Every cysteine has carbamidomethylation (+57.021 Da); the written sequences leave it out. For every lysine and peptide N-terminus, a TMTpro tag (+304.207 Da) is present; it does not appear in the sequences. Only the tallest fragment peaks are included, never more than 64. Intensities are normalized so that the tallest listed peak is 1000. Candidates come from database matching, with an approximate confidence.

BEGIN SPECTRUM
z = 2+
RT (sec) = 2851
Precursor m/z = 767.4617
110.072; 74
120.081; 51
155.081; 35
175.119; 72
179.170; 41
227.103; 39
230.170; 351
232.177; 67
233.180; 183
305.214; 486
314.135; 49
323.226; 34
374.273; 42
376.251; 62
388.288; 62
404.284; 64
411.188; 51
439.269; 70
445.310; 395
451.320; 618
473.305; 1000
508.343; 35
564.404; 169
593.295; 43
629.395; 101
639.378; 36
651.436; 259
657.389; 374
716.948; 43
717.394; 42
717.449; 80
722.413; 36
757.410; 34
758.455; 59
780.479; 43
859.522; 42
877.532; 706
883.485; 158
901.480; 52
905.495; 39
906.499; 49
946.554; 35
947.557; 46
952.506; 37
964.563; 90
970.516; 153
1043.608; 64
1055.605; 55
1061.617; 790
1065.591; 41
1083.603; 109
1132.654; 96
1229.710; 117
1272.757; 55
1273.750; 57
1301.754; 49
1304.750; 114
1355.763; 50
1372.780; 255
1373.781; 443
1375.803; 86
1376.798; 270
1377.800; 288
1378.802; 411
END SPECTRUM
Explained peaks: 473.305 b2 | 1061.617 y7 | 877.532 y5 | 451.320 y1 | 305.214 cleaved tag | 445.310 a2 | 657.389 b4 | 651.436 y3 | 564.404 y2 | 883.485 b6 | 970.516 b7 | 1083.603 b8 | 629.395 a4 | 1132.654 y8 | 964.563 y6 | 439.269 y5++ | 1043.608 y7-H2O | 758.455 prec-H2O++ | 1055.605 a8 | 411.188 int(PSPE) | 314.135 int(SPE) | 780.479 y4 | 374.273 a1 | 859.522 y5-H2O | 1065.591 b8-H2O | 227.103 int(PE) | 952.506 b7-H2O | 639.378 b4-H2O | 946.554 y6-H2O
Putative peptide: PAPSPESIK
Estimated probability: 0.99
Other candidates: n/a
PTMs: only the fixed ones | Elemental formula: C57[13C]14H118N12[15N]4O20 | Precursor error: +1.9 ppm | Protein match: ATP-dependent RNA helicase DDX54 (DDX54, Q8TDD1) | Taxon: Homo sapiens | Neutral mass: 1532.909 Da | Stretches of unproven order: none

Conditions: Conditions of this sample: organism: Homo sapiens; influenza A virus; strain: A549; material: cells; fraction: F14. Protease: trypsin. MS/MS fragmentation: HCD.